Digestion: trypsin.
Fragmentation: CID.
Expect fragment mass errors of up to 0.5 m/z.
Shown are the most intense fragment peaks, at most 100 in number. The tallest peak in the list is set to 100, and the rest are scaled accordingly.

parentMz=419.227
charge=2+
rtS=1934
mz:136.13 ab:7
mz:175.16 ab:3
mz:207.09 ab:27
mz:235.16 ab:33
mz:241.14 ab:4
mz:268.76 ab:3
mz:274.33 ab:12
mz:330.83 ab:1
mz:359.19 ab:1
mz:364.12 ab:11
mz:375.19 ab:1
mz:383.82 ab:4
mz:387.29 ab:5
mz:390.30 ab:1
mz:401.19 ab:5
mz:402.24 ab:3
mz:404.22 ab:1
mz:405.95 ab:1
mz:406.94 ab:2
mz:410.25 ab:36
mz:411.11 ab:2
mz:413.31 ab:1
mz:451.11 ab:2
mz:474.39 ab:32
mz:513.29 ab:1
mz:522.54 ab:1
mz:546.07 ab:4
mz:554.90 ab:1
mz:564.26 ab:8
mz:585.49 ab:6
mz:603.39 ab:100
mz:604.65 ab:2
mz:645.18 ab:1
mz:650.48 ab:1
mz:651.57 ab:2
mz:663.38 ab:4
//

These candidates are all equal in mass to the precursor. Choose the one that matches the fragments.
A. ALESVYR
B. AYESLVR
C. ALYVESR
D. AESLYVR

AYESLVR (B). Matching the b and y ions to the spectrum gives 4 for A, 11 for B, 3 for C and 6 for D.

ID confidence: secure
Fragment ions: 136.13 [imm. Y]; 175.16 [y1]; 207.09 [a2]; 235.16 [b2]; 274.33 [y2]; 364.12 [b3]; 383.82 [y6²⁺]; 387.29 [y3]; 410.25 [precursor-H2O²⁺]; 451.11 [b4]; 474.39 [y4]; 564.26 [b5]; 585.49 [y5-H2O]; 603.39 [y5]; 663.38 [b6]